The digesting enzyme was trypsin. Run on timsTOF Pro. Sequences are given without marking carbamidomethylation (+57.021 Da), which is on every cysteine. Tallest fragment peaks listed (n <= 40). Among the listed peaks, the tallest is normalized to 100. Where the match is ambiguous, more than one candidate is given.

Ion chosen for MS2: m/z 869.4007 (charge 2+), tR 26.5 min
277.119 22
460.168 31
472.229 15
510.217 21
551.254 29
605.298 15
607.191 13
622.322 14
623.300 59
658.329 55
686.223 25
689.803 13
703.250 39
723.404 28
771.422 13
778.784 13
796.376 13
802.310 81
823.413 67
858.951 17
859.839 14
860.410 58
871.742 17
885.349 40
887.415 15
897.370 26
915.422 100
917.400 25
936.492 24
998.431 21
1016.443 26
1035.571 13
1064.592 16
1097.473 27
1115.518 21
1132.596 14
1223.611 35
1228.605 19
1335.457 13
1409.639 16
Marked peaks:
277.119: y(2)-NH3
460.168: b(4)
510.217: y(4)
605.298: y(5)-H2O
623.300: y(5)
686.223: b(6)-NH3
703.250: b(6)
802.310: b(7)
823.413: y(7)
860.410: precursor-H2O 2+
915.422: b(8)
936.492: y(8)
998.431: b(9)-H2O
1016.443: b(9)
1035.571: y(9)
1115.518: b(10)
1228.605: b(11)
Rank 1: TDDQDQVITVLSEQF (good)
Modified residues: none; Chemical formula: C74H116N18O30; Calculated mass: 1736.8105 Da; Error: -13.6 ppm; Share of listed intensity explained: 57%; Cleavages seen: 7 of 14; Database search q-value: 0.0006; Protein match: Methyl-accepting chemotaxis protein McpR, putative (CC_2810, Q9A4M0); Protein positions: 117-131; Taxon: Caulobacter vibrioides; Termini: one end was not made by the enzyme; Order not shown by the fragments: T1-Q4, D5-Q6, S12-F15